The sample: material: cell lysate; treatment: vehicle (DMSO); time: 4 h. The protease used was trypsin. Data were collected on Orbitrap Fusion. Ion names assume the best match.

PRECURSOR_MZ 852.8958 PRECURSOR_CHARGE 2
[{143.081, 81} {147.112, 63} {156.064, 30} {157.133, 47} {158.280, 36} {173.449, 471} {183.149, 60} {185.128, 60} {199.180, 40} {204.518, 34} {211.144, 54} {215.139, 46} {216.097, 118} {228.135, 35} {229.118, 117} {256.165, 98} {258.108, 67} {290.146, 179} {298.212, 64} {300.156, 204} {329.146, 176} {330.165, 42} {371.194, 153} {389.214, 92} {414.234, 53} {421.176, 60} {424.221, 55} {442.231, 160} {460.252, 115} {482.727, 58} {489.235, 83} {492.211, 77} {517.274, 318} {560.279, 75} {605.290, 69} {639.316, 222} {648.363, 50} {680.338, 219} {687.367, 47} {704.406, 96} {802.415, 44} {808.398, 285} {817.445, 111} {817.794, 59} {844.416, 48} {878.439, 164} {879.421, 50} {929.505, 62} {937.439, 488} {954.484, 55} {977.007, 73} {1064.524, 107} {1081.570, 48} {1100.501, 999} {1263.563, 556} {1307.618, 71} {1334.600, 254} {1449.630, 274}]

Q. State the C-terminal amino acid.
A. D, aspartate.

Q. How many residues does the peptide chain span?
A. Residues: 15.

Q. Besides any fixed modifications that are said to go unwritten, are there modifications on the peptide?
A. No.

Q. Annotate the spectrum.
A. {"290.146": "y2", "389.214": "y3", "460.252": "y4", "517.274": "y5", "680.338": "y6", "808.398": "y7", "937.439": "y8", "1100.501": "y9", "1263.563": "y10", "1334.600": "y11", "1449.630": "y12", "143.081": "b2", "256.165": "b3", "371.194": "b4", "442.231": "b5", "605.290": "b6", "424.221": "b5-H2O", "414.234": "a5", "157.133": "int. AL-CO", "185.128": "int. AL", "228.135": "int. GAV", "229.118": "int. LD", "258.108": "int. EQ", "300.156": "int. ALD", "421.176": "int. YEQ"}

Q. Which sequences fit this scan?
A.
  AALDAYYEQYGAVRD, firm, 99%

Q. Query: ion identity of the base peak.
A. The signal at m/z 1100.501 corresponds to y9, namely the last 9 residues (YEQYGAVRD), charge 1+.

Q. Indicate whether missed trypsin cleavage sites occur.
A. The number of missed sites is 1: after R14.